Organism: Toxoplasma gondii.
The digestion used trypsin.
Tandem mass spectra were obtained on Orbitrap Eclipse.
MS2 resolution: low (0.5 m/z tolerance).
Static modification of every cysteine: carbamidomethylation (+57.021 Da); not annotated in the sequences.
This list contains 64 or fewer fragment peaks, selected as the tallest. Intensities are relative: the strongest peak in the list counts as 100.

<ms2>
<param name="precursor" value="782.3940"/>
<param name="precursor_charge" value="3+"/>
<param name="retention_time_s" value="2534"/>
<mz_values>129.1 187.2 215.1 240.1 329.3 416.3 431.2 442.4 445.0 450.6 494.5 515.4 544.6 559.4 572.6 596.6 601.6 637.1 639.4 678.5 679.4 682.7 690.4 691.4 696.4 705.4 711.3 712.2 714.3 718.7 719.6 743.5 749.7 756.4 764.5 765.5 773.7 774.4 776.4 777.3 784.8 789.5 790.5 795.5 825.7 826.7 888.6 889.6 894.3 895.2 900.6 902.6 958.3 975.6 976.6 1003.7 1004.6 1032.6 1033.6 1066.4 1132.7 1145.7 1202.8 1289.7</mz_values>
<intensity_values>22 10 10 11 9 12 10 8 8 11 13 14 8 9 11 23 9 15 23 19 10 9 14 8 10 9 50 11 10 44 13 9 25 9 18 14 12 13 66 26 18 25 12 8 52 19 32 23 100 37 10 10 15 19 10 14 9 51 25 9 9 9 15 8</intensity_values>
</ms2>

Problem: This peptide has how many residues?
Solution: Its length is 22 residues.

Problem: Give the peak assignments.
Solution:
329.3,y3
900.6,y9
494.5,y10^2
601.6,y12^2
637.1,y13^2
718.7,y14^2
825.7,y16^2
894.3,y17^2
958.3,y18^2
1066.4,y20^2
711.3,y20^3
749.7,y21^3
215.1,b2
431.2,b4
559.4,b5
696.4,b6
795.5,b7
902.6,b17^2
187.2,a2
639.4,y7-NH3 or y18^3

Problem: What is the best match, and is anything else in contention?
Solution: VDSEKHVDYAITSPFGGGRPGR
How sure: 0.99
Runners-up: none found

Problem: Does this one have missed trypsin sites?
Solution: 1, after K5.

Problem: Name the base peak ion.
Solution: m/z 894.3 = y17^2; the last 17 residues (HVDYAITSPFGGGRPGR), charge 2+.

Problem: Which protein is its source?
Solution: Ribosomal protein RPS9 (TGRH88_062360, A0A7J6JUT1), residues 150 to 171.